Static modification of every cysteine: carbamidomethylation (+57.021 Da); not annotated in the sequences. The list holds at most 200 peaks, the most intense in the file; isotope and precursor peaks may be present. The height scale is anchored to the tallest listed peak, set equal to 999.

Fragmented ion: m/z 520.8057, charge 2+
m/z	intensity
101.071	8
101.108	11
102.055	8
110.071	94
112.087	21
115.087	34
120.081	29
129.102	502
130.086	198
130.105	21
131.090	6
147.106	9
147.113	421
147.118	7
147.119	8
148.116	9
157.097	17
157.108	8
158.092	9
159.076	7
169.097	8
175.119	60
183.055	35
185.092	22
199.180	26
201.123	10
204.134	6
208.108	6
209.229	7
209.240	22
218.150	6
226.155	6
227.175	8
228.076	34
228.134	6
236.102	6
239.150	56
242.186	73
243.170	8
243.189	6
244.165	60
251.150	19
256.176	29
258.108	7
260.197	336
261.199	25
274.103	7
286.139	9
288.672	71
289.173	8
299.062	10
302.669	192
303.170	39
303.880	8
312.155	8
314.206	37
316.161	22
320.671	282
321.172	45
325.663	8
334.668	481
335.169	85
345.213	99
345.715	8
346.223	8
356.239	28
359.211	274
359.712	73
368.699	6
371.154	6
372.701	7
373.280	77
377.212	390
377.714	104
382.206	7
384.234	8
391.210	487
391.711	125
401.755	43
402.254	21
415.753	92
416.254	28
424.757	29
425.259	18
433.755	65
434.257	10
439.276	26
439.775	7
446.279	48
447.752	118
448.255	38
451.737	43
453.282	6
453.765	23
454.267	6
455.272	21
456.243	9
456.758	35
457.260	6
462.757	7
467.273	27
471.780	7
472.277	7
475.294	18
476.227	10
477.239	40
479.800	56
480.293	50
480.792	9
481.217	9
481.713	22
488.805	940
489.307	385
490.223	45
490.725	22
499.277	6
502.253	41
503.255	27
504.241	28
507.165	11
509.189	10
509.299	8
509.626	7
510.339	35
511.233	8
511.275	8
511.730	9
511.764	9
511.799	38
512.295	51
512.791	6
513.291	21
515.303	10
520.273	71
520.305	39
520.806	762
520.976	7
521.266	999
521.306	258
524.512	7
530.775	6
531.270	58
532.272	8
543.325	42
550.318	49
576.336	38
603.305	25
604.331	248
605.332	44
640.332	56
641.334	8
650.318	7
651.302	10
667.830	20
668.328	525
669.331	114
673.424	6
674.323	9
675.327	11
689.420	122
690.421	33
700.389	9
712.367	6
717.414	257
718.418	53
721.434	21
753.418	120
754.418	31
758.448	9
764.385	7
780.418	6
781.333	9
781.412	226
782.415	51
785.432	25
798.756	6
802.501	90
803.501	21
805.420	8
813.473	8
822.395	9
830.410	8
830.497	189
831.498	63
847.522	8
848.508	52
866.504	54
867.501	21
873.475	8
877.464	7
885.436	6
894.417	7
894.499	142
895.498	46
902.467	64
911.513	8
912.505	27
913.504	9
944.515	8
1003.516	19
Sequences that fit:
1. VRQM[Oxidation]HLLK: firm
PTMs: oxidation on M4; Explained intensity: 62%; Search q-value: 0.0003; Species: Homo sapiens; Neutral mass: 1039.597 Da
Labelled peaks:
101.071 immonium Q
101.108 immonium K
110.071 immonium H
112.087 immonium R-NH3
129.102 y1-H2O
130.086 y1-NH3
130.105 y1-H2O isotope
131.090 y1-NH3 isotope
147.113 y1
148.116 y1 isotope
239.150 b2-NH3
242.186 y2-H2O
243.170 y2-NH3
243.189 y2-H2O isotope
256.176 b2
260.197 y2
261.199 y2 isotope
325.663 b5-H2O^2
334.668 b5^2
335.169 b5^2 isotope
356.239 a3
373.280 y3
382.206 b6-H2O^2
384.234 b3
391.210 b6^2
391.711 b6^2 isotope
447.752 b7^2
448.255 b7^2 isotope
462.757 y7-NH3^2
467.273 b4-CH4SO
488.805 parent-CH4SO^2
489.307 parent-CH4SO^2 isotope
510.339 y4
511.799 parent-H2O^2
512.295 parent-NH3^2
512.791 parent-NH3^2 isotope
520.806 parent^2
521.306 parent^2 isotope
531.270 b4
532.272 b4 isotope
604.331 b5-CH4SO
605.332 b5-CH4SO isotope
640.332 a5
641.334 a5 isotope
650.318 b5-H2O
651.302 b5-NH3
668.328 b5
669.331 b5 isotope
717.414 b6-CH4SO
718.418 b6-CH4SO isotope
721.434 y6-CH4SO
753.418 a6
754.418 a6 isotope
764.385 b6-NH3
781.412 b6
782.415 b6 isotope
785.432 y6
830.497 b7-CH4SO
831.498 b7-CH4SO isotope
866.504 a7
867.501 a7 isotope
877.464 b7-NH3
894.499 b7
895.498 b7 isotope
Likely co-fragmented peptide: AGVETTTPSKQSNNK, 3+, precursor 521.27. Ions: b3 228.134, y7 805.420, y8 902.467, y9 1003.516

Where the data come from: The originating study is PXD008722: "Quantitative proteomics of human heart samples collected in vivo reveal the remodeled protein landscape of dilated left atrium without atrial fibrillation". This sample is of Homo sapiens origin. Sample conditions: material: right atrium biopsy; clinical group: mitral valve regurgitation; fraction: 12. Peptides were generated by digestion with trypsin. Mass spectrometer Q Exactive, fragmentation HCD.